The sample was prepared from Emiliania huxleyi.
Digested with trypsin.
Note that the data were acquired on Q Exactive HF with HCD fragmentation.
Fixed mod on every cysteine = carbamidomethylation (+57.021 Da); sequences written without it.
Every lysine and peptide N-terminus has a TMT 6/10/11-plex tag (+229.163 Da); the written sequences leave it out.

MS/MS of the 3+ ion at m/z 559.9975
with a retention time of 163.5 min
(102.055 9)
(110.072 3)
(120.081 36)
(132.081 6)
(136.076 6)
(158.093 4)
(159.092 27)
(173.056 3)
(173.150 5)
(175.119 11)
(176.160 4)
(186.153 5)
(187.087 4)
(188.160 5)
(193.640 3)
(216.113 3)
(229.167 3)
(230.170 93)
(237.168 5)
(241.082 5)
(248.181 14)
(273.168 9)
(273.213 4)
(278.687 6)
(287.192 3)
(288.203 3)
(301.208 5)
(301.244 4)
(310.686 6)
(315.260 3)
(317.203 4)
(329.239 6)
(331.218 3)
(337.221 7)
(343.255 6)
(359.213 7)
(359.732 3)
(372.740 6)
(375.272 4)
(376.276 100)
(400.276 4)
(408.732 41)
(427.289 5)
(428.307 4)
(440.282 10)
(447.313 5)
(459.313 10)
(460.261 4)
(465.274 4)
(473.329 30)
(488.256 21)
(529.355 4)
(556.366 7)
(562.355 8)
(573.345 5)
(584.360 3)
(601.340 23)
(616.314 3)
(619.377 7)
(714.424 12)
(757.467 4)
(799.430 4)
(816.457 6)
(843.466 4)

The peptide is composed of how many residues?
Residues: 10.

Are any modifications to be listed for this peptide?
The answer is no.

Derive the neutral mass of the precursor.
The value is 1676.971 Da, the product of (m/z − 1.00728) and 3.

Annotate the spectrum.
376.276 is y1, 473.329 is y2, 237.168 is y2²⁺, 193.640 is b1²⁺, 816.457 is b5, 408.732 is b5²⁺, 465.274 is b6²⁺, 584.360 is y3-H2O, 440.282 is b2-NH3, 799.430 is b5-NH3, 102.055 is imm E, 120.081 is imm F, 230.170 is cleaved tag

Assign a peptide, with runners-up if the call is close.
RAPFDLFEPK
P(correct): 0.98

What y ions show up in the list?
y1 and y2.

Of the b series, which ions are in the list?
b1, b5 and b6.

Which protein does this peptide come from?
Histidine kinase/HSP90-like ATPase domain-containing protein (EHUX00137_LOCUS41615, A0A7S3X1I3), residues 337 to 346; it is shared, with other genes numbering 3.